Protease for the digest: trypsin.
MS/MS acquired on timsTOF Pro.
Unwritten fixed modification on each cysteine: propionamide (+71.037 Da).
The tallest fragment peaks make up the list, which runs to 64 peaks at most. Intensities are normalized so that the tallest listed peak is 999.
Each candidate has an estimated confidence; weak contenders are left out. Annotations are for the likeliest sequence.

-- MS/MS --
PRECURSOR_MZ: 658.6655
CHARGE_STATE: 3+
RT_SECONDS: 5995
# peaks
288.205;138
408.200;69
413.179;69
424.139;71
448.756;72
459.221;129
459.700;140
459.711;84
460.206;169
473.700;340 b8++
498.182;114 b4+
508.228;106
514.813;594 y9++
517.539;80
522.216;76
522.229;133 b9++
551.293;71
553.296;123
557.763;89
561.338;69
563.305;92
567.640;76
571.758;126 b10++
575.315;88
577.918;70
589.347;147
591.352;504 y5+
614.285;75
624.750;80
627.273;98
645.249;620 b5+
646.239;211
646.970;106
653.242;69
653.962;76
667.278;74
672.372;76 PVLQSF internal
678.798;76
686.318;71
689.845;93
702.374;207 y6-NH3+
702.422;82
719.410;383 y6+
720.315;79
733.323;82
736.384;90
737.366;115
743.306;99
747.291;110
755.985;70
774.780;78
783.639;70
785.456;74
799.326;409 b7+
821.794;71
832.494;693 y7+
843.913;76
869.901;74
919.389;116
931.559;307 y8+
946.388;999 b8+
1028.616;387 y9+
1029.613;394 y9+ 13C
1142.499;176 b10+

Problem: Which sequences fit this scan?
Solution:
#1 DACHFPGFPVLQSFLPK	very strong, 99%

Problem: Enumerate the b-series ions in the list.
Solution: b4, b5, b7, b8, b9 and b10.

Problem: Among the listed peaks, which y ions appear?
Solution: y5, y6, y7, y8 and y9.

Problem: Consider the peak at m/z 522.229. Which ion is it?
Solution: That's b9++ at m/z 522.229, in other words the first 9 residues (DACHFPGFP), charge 2+.